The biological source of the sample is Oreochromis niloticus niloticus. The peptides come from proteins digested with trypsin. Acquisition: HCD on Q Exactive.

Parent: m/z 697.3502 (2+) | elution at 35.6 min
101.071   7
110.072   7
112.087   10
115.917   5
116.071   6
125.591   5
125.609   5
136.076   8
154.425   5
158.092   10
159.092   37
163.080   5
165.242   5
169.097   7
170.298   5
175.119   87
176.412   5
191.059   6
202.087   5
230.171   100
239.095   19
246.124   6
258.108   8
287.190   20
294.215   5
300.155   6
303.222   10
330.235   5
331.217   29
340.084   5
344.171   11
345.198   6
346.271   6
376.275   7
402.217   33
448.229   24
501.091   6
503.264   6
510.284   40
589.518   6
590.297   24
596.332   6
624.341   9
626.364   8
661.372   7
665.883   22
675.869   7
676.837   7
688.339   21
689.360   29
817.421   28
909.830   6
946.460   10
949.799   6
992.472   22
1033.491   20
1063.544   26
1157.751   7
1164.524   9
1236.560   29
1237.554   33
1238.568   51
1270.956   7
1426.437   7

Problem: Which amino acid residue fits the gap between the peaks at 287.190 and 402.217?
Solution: Gap of 115.027 observed, consistent with residue mass 115.027 for aspartate (D).

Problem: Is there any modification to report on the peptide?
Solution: The answer is yes: a TMT 6/10/11-plex tag on the N-terminus.

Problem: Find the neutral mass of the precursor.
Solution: The neutral mass is 1392.686 Da, from (m/z − 1.00728) × 2.

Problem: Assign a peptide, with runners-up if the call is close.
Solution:
1. (tmt)-GDTSVQESWR	near certain

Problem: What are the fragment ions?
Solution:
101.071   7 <Imm-Q>
110.072   7 <none>
112.087   10 <Imm-R-NH3>
115.917   5 <none>
116.071   6 <none>
125.591   5 <none>
125.609   5 <none>
136.076   8 <none>
154.425   5 <none>
158.092   10 <y1-NH3>
159.092   37 <Imm-W>
163.080   5 <none>
165.242   5 <none>
169.097   7 <none>
170.298   5 <none>
175.119   87 <y1>
176.412   5 <none>
191.059   6 <none>
202.087   5 <none>
230.171   100 <intact tag>
239.095   19 <none>
246.124   6 <none>
258.108   8 <none>
287.190   20 <b1>
294.215   5 <none>
300.155   6 <none>
303.222   10 <none>
330.235   5 <none>
331.217   29 <none>
340.084   5 <none>
344.171   11 <y2-NH3>
345.198   6 <none>
346.271   6 <none>
376.275   7 <none>
402.217   33 <b2>
448.229   24 <y3>
501.091   6 <none>
503.264   6 <b3>
510.284   40 <none>
589.518   6 <none>
590.297   24 <b4>
596.332   6 <none>
624.341   9 <none>
626.364   8 <none>
661.372   7 <a5>
665.883   22 <none>
675.869   7 <none>
676.837   7 <none>
688.339   21 <prec-H2O++>
689.360   29 <b5>
817.421   28 <b6>
909.830   6 <none>
946.460   10 <b7>
949.799   6 <none>
992.472   22 <y8>
1033.491   20 <b8>
1063.544   26 <none>
1157.751   7 <none>
1164.524   9 <none>
1236.560   29 <none>
1237.554   33 <none>
1238.568   51 <none>
1270.956   7 <none>
1426.437   7 <none>

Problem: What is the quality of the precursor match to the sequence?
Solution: Calculated m/z 697.3491 implies an error of +1.6 ppm.

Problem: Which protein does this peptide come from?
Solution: Tyrosine-protein phosphatase non-receptor type (LOC100694996, I3KJ25), residues 281 to 290.